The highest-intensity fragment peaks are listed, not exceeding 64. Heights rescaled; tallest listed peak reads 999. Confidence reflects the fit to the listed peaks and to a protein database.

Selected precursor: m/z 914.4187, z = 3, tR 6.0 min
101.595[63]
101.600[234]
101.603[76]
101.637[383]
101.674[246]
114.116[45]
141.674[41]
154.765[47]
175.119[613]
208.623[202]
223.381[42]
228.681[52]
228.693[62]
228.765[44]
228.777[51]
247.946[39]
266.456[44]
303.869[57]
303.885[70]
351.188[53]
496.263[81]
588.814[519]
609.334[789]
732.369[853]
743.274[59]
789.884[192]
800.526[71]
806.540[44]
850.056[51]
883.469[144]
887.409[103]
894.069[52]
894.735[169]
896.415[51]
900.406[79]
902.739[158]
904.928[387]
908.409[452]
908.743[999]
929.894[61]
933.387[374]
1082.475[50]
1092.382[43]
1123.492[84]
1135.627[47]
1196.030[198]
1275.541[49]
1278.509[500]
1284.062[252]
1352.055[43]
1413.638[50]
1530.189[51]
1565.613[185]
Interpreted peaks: y1 175.119 | y4 496.263 | y7 883.469 | y9++ 588.814 | y12++ 732.369 | y13++ 789.884 | y15++ 904.928 | y21++ 1196.030 | b3 351.188 | b9 933.387 | b12 1278.509 | b15 1565.613 | b17++ 929.894 | b20++ 1123.492 | b23++ 1284.062 | y15-NH3++ 896.415 | b23-NH3++ 1275.541 | precursor-H2O+++ 908.409 | precursor-NH3+++ 908.743
Likeliest peptide: GHRGHGSEDTEDSAEHRHHLPSHR, fairly confident
Modified residues: none; Calculated monoisotopic mass: 2740.2311 Da; Mass error: +1.1 ppm; Share of listed intensity explained: 62%; Cleavages seen: 8 of 23; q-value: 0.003; Protein: Sarcoplasmic reticulum histidine-rich calcium-binding protein (HRC, P23327); Position in protein: 133-156; Taxon: Homo sapiens; Order not shown by the fragments: G1-R3, G4-D9, T10-E11, S13-E15, H16-R17, H18-L20, P21-H23

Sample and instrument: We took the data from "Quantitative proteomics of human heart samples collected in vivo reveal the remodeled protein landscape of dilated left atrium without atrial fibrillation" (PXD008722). Material from Homo sapiens was analysed. Sample details: material: right atrium biopsy; clinical group: mitral valve regurgitation; fraction: 1. Protein digestion was performed with trypsin. The measurements used Q Exactive as the mass spectrometer and HCD for fragmentation.